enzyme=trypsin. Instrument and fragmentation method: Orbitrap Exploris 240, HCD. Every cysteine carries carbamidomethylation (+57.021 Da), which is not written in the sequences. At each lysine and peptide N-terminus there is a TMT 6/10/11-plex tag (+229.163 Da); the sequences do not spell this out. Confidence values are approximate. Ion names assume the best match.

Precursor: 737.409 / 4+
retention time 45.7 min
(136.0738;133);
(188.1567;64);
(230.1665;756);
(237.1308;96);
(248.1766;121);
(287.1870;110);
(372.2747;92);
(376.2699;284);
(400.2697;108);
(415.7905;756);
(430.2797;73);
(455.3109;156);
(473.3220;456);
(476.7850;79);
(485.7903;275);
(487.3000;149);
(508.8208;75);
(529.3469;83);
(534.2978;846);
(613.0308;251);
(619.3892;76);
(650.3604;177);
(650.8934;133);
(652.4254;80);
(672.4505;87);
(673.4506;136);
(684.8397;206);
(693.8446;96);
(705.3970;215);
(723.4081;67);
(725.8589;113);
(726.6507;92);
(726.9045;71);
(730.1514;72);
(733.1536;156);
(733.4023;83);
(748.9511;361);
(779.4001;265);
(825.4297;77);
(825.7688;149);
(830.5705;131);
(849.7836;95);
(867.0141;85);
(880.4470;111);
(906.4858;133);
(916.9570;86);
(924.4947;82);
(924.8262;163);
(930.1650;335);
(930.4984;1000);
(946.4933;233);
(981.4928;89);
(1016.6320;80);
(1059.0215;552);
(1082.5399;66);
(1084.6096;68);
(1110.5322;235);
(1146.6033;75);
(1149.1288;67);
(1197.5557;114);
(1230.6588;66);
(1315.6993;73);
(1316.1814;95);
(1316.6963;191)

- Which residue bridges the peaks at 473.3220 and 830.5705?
  The residue matching the gap of 357.2485 is lysine (K) with a TMT 6/10/11-plex tag, residue mass 357.2579.

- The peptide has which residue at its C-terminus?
  K, that is, lysine.

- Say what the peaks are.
    376.2699 y1 +K
  473.3220 y2 +P
  830.5705 y3 +K
  415.7905 y3²⁺
  1016.6320 y5 +AD
  508.8208 y5²⁺
  650.8934 y8²⁺ +GQV
  748.9511 y10²⁺ +PV
  613.0308 y13³⁺ +SPR
  1084.6096 y16²⁺ +TTE
  723.4081 y16³⁺
  1149.1288 y17²⁺ +E
  1230.6588 y18²⁺ +Y
  849.7836 y19³⁺ +S
  287.1870 b1 +G
  400.2697 b2 +L
  487.3000 b3 +S
  650.3604 b4 +Y
  779.4001 b5 +E
  880.4470 b6 +T
  981.4928 b7 +T
  1110.5322 b8 +E
  1197.5557 b9 +S
  725.8589 b11²⁺ +PR
  1059.0215 b18²⁺
  825.4297 b19³⁺ +K
  455.3109 y2-H2O
  867.0141 y12-NH3²⁺
  372.2747 a2
  1082.5399 a8
  733.1536 p-NH3⁴⁺
  136.0738 immonium Y
  230.1665 intact tag
  733.4023 p-NH3⁴⁺ iso1
  825.7688 b19³⁺ iso1

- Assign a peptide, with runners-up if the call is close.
  GLSYETTESPRPVGQVADKPK
Certainty: near certain, 99%